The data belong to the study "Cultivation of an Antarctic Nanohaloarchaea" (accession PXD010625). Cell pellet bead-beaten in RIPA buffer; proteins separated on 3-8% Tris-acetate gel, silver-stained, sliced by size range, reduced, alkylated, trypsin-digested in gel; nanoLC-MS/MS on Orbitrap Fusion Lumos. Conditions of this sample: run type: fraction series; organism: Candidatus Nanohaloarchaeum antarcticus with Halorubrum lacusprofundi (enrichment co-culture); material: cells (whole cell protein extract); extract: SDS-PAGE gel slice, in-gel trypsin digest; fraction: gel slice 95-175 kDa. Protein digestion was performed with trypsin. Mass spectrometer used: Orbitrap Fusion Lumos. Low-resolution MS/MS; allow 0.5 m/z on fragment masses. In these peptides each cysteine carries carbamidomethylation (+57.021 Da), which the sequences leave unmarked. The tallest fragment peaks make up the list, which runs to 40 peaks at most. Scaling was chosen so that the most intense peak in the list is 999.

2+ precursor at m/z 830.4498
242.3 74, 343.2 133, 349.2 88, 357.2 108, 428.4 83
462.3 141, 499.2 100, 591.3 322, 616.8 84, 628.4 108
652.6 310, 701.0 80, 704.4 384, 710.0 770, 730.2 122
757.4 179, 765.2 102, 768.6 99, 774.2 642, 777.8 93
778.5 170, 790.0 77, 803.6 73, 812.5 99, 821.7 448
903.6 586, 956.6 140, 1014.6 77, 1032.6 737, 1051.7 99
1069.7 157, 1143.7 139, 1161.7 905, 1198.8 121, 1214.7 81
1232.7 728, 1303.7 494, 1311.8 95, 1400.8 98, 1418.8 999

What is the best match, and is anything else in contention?
LKDAAEEAKIELSSR, probability 99%

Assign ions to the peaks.
b2	242.3
y3	349.2
b3	357.2
b4	428.4
y4	462.3
b5	499.2
y5	591.3
y11++	616.8
b6	628.4
y12++	652.6
y13-H2O++	701.0
y6	704.4
y13++	710.0
b7	757.4
y14-H2O++	765.2
y14++	774.2
parent-H2O++	821.7
y8	903.6
b9	956.6
y9-H2O	1014.6
y9	1032.6
b10-H2O	1051.7
b10	1069.7
y10-H2O	1143.7
y10	1161.7
b11	1198.8
y11-H2O	1214.7
y11	1232.7
y12	1303.7
b12	1311.8
y13-H2O	1400.8
y13	1418.8

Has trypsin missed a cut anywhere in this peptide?
The peptide has 2, after K2 and K9.

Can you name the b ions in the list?
b2, b3, b4, b5, b6, b7, b9, b10, b11 and b12.

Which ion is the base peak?
The signal at m/z 1418.8 is annotated y13: the last 13 residues (DAAEEAKIELSSR), charge 1+.